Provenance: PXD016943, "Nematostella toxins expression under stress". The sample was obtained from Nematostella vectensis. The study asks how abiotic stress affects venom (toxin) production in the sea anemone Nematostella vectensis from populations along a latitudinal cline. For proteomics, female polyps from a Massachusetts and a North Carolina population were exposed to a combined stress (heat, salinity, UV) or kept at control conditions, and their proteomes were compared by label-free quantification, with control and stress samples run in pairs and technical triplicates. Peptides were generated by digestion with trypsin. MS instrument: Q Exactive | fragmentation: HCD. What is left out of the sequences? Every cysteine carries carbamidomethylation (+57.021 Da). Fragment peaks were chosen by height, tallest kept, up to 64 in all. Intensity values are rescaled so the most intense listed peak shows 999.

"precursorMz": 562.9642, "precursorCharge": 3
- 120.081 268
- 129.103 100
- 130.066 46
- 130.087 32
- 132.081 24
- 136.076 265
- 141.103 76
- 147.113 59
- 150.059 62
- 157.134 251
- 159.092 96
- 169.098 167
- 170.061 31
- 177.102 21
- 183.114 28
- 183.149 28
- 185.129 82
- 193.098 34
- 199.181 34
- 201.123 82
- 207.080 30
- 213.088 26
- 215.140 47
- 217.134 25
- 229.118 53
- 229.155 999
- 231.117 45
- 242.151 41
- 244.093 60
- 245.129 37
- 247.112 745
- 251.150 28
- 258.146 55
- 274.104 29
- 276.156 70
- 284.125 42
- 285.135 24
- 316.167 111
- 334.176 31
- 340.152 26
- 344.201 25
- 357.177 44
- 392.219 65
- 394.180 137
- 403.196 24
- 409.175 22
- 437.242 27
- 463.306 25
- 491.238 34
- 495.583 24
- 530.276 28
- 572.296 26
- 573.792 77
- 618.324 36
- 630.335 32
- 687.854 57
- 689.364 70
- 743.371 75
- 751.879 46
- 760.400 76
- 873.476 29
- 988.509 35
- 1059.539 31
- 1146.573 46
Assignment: ALQDLSADLAAARDEK (prob. 0.99)
Formula: C70H119N21O27
Calculated monoisotopic mass: 1685.8584 Da
Intensity explained: 27%
Order not fixed by the main ion series: A1-L2, A12-D14
Matched peaks: 157.134 (a(2)); 129.103 (y(1)-H2O); 185.129 (b(2)); 573.792 (y(11)++); 760.400 (y(7)); 743.371 (y(7)-NH3); 689.364 (y(6)); 276.156 (y(2)); 147.113 (y(1)); 687.854 (y(13)++); 258.146 (y(2)-H2O); 1146.573 (y(11)); 751.879 (y(14)++); 130.066 (y(2)-NH3++); 357.177 (internal-LQD); 618.324 (y(5)); 988.509 (y(9)); 630.335 (y(12)++); 130.087 (y(1)-NH3); 1059.539 (y(10)); 873.476 (y(8)); 274.104 (internal-SAD); 530.276 (y(10)++); 437.242 (y(8)++)